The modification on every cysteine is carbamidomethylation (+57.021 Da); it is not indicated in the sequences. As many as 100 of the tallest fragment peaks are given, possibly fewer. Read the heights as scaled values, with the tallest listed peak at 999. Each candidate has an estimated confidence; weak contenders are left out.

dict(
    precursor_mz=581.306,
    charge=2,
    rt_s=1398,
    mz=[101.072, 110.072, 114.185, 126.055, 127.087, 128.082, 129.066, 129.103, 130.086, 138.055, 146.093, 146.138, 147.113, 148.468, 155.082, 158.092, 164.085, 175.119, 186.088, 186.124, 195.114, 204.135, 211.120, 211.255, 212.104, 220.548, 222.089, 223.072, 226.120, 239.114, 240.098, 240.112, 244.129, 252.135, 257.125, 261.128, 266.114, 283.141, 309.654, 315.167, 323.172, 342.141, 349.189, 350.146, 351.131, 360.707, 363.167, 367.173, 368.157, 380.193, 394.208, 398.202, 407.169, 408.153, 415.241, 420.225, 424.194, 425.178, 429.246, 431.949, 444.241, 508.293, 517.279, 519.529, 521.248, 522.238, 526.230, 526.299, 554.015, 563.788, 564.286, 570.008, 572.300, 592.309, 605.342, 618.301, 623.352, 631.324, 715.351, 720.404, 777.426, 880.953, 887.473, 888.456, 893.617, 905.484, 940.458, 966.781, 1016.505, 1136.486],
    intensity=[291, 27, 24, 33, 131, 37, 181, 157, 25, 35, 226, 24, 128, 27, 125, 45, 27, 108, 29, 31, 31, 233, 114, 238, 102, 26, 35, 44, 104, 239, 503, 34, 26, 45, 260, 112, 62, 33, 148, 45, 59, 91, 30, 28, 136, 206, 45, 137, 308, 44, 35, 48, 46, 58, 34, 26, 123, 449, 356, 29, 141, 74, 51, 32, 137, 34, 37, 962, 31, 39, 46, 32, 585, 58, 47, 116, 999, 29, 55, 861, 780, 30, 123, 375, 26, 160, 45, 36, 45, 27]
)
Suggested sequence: QQQGPPPPQGK, 99%
Modifications: none
Chemical formula: C50H80N16O16
From protein: Salivary acidic proline-rich phosphoprotein 1/2 (PRH1, P02810)
Protein positions: 80-90
Measured neutral mass: 1160.597 Da
Order not shown by the fragments: P8-Q9
Assignments:
101.072 → a1
127.087 → internal-GP-CO
129.103 → y1-H2O
130.086 → y1-NH3
147.113 → y1
155.082 → internal-GP
158.092 → internal-QG-CO
186.088 → internal-QG
186.124 → y2-H2O
195.114 → internal-PP
204.135 → y2
226.120 → internal-PQ
239.114 → b2-H2O
240.098 → b2-NH3
252.135 → internal-GPP
257.125 → b2
283.141 → internal-QGP
315.167 → y3-NH3
323.172 → internal-PPQ
349.189 → internal-GPPP
360.707 → y7 2+
367.173 → b3-H2O
368.157 → b3-NH3
380.193 → internal-QGPP
420.225 → internal-PPPQ
424.194 → b4-H2O
425.178 → b4-NH3
429.246 → y4
517.279 → y10 2+
521.248 → b5-H2O
526.299 → y5
572.300 → parent-H2O 2+
618.301 → b6-H2O
623.352 → y6
715.351 → b7-H2O
720.404 → y7
777.426 → y8
888.456 → y9-NH3
905.484 → y9
940.458 → b9-H2O

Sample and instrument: Sample from Homo sapiens. Conditions of this sample: material: stimulated saliva; extract: LysC and trypsin digest; method: nano-LC C18 reversed phase, Q Exactive HF, top12 DDA HCD. Fragmentation was carried out by HCD.